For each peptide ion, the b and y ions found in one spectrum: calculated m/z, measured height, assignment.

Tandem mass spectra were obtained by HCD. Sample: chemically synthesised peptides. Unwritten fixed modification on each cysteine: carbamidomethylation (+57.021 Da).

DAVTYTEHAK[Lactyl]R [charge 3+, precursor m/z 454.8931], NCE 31
175.119; 15 [y1]
187.071; 79 [b2]
286.140; 10 [b3]
292.169; 18 [y4²⁺]
356.690; 7 [y5²⁺]
375.235; 8 [y2]
387.187; 5 [b4]
407.214; 37 [y6²⁺]
446.272; 25 [y3]
488.746; 54 [y7²⁺]
539.270; 100 [y8²⁺]
550.251; 1 [b5]
583.331; 42 [y4]
588.804; 51 [y9²⁺]
594.780; 1 [b10²⁺]
624.323; 1 [y10²⁺]
651.298; 1 [b6]
712.374; 28 [y5]
813.421; 54 [y6]
976.485; 14 [y7]
1077.532; 3 [y8]

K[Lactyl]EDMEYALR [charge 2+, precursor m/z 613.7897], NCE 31
175.119; 39 [y1]
288.203; 13 [y2]
326.177; 2 [y5²⁺]
330.166; 44 [b2]
353.142; 1 [b5²⁺]
359.240; 23 [y3]
445.193; 43 [b3]
470.192; 1 [b7²⁺]
522.303; 43 [y4]
576.233; 3 [b4]
651.346; 30 [y5]
705.276; 3 [b5]
782.387; 45 [y6]
868.339; 1 [b6]
897.413; 100 [y7]
939.376; 1 [b7]
1026.456; 20 [y8]
1052.460; 1 [b8]

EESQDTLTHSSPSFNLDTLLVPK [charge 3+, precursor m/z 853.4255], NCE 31
147.113; 16 [y1]
244.166; 100 [y2]
259.092; 25 [b2]
343.234; 13 [y3]
346.124; 3 [b3]
456.318; 4 [y4]
474.183; 2 [b4]
580.340; 1 [y10²⁺]
589.210; 1 [b5]
670.450; 6 [y6]
672.382; 5 [y12²⁺]
690.258; 1 [b6]
700.302; 1 [b13²⁺]
759.414; 1 [y14²⁺]
785.477; 17 [y7]
803.342; 1 [b7]
827.944; 3 [y15²⁺]
830.858; 3 [b15²⁺]
878.467; 6 [y16²⁺]
887.400; 1 [b16²⁺]
898.561; 14 [y8]
904.389; 1 [b8]
944.913; 1 [b17²⁺]
985.533; 4 [y18²⁺]
995.437; 2 [b18²⁺]
1012.604; 6 [y9]
1043.047; 9 [y19²⁺]
1107.076; 1 [y20²⁺]
1108.521; 1 [b20²⁺]
1128.480; 2 [b10]
1150.592; 4 [y21²⁺]
1159.672; 3 [y10]
1206.582; 1 [b22²⁺]
1215.512; 3 [b11]
1246.704; 5 [y11]
1343.757; 7 [y12]
1399.597; 1 [b13]
1430.789; 2 [y13]
1517.821; 2 [y14]

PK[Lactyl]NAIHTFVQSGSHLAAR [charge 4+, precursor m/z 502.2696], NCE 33
175.119; 42 [y1]
246.156; 15 [y2]
284.172; 42 [y5²⁺]
298.176; 32 [b2]
317.193; 84 [y3]
327.688; 10 [y6²⁺]
356.198; 7 [y7²⁺]
367.203; 51 [b6²⁺]
399.714; 18 [y8²⁺]
412.219; 28 [b3]
417.727; 36 [b7²⁺]
425.226; 3 [y12³⁺]
430.277; 100 [y4]
463.744; 13 [y9²⁺]
470.913; 11 [y13³⁺]
483.256; 81 [b4]
491.261; 21 [b8²⁺]
513.278; 18 [y10²⁺]
526.267; 6 [b14³⁺]
540.795; 20 [b9²⁺]
567.336; 26 [y5]
570.301; 8 [y16³⁺]
586.812; 14 [y11²⁺]
596.340; 59 [b5]
604.825; 11 [b10²⁺]
637.006; 9 [y17³⁺]
637.336; 26 [y12²⁺]
654.368; 15 [y6]
705.865; 8 [y13²⁺]
711.390; 33 [y7]
720.367; 3 [b13²⁺]
733.399; 11 [b6]
798.422; 81 [y8]
926.480; 46 [y9]
981.515; 3 [b8]
1025.549; 19 [y10]
1080.584; 6 [b9]
1172.617; 6 [y11]

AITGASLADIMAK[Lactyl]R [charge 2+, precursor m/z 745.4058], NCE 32
175.119; 33 [y1]
185.128; 54 [b2]
286.176; 6 [b3]
343.198; 13 [b4]
375.235; 10 [y2]
414.235; 9 [b5]
446.272; 10 [y3]
501.267; 16 [b6]
574.311; 1 [y10²⁺]
577.313; 35 [y4]
614.351; 1 [b7]
658.350; 3 [b13²⁺]
690.397; 39 [y5]
709.887; 1 [y13²⁺]
805.424; 53 [y6]
876.461; 100 [y7]
989.545; 45 [y8]
1044.539; 2 [b11]
1076.577; 70 [y9]
1115.577; 1 [b12]
1147.614; 14 [y10]
1204.635; 33 [y11]
1305.683; 33 [y12]

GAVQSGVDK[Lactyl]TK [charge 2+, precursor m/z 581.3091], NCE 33
129.066; 7 [b2]
147.113; 8 [y1]
228.134; 43 [b3]
248.160; 9 [y2]
331.690; 1 [y5²⁺]
356.193; 3 [b4]
443.225; 3 [b5]
448.277; 16 [y3]
467.746; 5 [y8²⁺]
563.304; 14 [y4]
662.372; 8 [y5]
719.393; 42 [y6]
806.425; 100 [y7]
934.484; 20 [y8]
1033.552; 4 [y9]

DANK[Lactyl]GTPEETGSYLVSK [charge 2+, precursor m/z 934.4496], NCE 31
147.113; 17 [y1]
187.071; 27 [b2]
234.145; 42 [y2]
301.114; 27 [b3]
333.213; 14 [y3]
501.230; 53 [b4]
558.246; 10 [b10²⁺]
558.252; 10 [b5]
605.304; 25 [y11²⁺]
609.361; 11 [y5]
659.299; 31 [b6]
684.338; 8 [y13²⁺]
753.414; 1 [y7]
854.462; 9 [y8]
983.504; 3 [y9]
1112.547; 19 [y10]
1172.507; 8 [b11]
1209.600; 100 [y11]
1310.647; 12 [y12]
1367.669; 33 [y13]
1721.786; 2 [b16]

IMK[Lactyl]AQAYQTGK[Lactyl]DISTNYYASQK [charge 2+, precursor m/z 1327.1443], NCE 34
147.113; 11 [y1]
245.132; 11 [b2]
362.203; 53 [y3]
433.241; 49 [y4]
445.248; 100 [b3]
516.285; 28 [b4]
596.304; 55 [y5]
644.344; 20 [b5]
715.381; 25 [b6]
759.367; 29 [y6]
873.410; 22 [y7]
974.458; 26 [y8]
1061.490; 67 [y9]
1174.574; 31 [y10]
1289.601; 32 [y11]
1546.738; 25 [y13]
1647.786; 30 [y14]

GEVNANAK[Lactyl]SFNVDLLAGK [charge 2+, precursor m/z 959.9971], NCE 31
147.113; 61 [y1]
187.071; 70 [b2]
204.134; 83 [y2]
275.171; 100 [y3]
286.140; 48 [b3]
388.255; 60 [y4]
471.220; 27 [b5]
472.228; 29 [b9²⁺]
501.340; 32 [y5]
585.263; 4 [b6]
616.366; 37 [y6]
632.351; 7 [y11²⁺]
652.318; 23 [b12²⁺]
656.300; 15 [b7]
709.831; 13 [b13²⁺]
715.435; 28 [y7]
760.409; 2 [y14²⁺]
817.431; 9 [y15²⁺]
829.478; 15 [y8]
856.416; 45 [b8]
976.546; 22 [y9]
1063.578; 67 [y10]
1263.694; 21 [y11]
1334.731; 14 [y12]
1448.774; 18 [y13]
1519.812; 16 [y14]

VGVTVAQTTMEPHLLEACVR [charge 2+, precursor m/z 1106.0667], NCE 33
175.119; 14 [y1]
256.166; 8 [b3]
357.213; 21 [b4]
434.218; 6 [y3]
456.282; 6 [b5]
505.255; 20 [y4]
527.319; 4 [b6]
634.298; 13 [y5]
655.377; 4 [b7]
747.382; 15 [y6]
778.882; 3 [y13²⁺]
860.466; 10 [y7]
878.429; 9 [y15²⁺]
997.525; 8 [y8]
1094.578; 100 [y9]
1223.620; 34 [y10]
1351.667; 4 [b13]
1354.661; 26 [y11]
1455.708; 32 [y12]
1464.752; 3 [b14]
1556.756; 39 [y13]
1577.836; 3 [b15]
1684.815; 26 [y14]
1755.852; 34 [y15]
1854.920; 4 [y16]

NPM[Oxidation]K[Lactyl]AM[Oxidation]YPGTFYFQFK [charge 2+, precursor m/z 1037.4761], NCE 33
147.113; 13 [y1]
212.103; 12 [b2]
294.181; 27 [y2]
359.138; 23 [b3]
422.240; 12 [y3]
559.254; 8 [b4]
569.308; 31 [y4]
630.292; 13 [b5]
732.372; 24 [y5]
879.440; 15 [y6]
940.390; 8 [b7]
1037.509; 52 [y8]
1134.562; 100 [y9]
1297.625; 23 [y10]
1444.661; 10 [y11]
1515.698; 14 [y12]
1715.814; 8 [y13]